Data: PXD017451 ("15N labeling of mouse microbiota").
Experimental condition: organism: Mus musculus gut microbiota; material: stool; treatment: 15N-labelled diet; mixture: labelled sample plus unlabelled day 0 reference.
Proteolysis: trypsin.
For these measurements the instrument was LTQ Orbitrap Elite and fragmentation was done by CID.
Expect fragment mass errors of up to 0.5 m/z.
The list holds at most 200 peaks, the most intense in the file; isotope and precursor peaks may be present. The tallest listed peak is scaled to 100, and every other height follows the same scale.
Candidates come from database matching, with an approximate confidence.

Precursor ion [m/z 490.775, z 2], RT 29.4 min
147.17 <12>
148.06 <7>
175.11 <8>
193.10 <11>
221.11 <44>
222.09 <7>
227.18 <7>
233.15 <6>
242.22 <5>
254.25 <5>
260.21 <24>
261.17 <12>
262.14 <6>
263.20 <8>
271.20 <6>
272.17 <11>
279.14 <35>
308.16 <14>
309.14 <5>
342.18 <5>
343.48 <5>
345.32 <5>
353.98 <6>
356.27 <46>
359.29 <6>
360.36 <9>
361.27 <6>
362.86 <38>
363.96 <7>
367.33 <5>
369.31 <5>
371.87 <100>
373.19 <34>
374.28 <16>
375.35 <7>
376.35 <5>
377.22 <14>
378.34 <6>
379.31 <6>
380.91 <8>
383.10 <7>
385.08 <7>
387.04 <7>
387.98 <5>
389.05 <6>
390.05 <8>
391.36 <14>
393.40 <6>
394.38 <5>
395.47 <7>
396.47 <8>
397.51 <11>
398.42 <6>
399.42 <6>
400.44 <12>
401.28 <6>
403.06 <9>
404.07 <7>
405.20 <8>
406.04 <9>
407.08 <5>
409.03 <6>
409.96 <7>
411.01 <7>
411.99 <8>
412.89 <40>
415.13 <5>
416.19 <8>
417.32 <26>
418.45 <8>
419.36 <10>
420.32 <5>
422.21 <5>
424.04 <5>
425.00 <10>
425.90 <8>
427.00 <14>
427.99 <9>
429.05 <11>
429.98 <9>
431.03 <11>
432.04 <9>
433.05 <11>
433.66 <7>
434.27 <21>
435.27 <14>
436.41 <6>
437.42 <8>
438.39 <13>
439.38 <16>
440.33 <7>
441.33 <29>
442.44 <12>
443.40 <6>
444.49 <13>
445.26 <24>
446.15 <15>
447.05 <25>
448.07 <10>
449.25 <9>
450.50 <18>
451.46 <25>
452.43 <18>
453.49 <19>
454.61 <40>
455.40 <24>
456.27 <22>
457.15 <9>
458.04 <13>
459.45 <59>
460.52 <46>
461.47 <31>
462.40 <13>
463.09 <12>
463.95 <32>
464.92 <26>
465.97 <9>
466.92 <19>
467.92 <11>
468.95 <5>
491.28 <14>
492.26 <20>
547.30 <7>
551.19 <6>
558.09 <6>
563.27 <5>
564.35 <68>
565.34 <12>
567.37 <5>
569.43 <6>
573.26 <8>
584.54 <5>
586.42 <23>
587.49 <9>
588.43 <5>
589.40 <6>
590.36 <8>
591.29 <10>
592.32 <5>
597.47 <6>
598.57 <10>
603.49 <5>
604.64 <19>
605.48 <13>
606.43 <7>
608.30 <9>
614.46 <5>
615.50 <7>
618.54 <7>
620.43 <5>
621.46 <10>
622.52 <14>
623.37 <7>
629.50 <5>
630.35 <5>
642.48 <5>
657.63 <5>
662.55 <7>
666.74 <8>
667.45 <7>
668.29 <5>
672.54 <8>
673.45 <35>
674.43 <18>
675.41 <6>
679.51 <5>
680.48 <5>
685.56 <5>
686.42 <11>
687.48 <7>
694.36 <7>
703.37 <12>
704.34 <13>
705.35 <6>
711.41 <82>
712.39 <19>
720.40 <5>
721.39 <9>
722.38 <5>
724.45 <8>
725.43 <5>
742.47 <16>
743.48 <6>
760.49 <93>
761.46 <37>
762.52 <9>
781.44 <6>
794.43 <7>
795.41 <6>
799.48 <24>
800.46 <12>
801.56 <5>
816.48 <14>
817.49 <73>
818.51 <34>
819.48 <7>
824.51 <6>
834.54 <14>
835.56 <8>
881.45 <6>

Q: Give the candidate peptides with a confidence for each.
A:
1. YGSSNVLLK [0.99]

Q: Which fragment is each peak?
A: 147.17 -> y1, 193.10 -> a2, 221.11 -> b2, 242.22 -> y2-18, 260.21 -> y2, 308.16 -> b3, 373.19 -> y3, 569.43 -> y5-17, 586.42 -> y5, 587.49 -> y5 iso1, 591.29 -> b6-17, 592.32 -> b6-17 iso1, 608.30 -> b6, 673.45 -> y6, 674.43 -> y6 iso1, 703.37 -> b7-18, 704.34 -> b7-17, 705.35 -> b7-17 iso1, 721.39 -> b7, 722.38 -> b7 iso1, 742.47 -> y7-18, 760.49 -> y7, 761.46 -> y7 iso1, 799.48 -> y8-18, 816.48 -> b8-18, 817.49 -> y8, 818.51 -> y8 iso1, 834.54 -> b8, 835.56 -> b8 iso1

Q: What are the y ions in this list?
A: y1, y2, y3, y5, y6, y7 and y8.

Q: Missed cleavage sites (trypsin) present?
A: Zero.

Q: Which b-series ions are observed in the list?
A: b2, b3, b6, b7 and b8.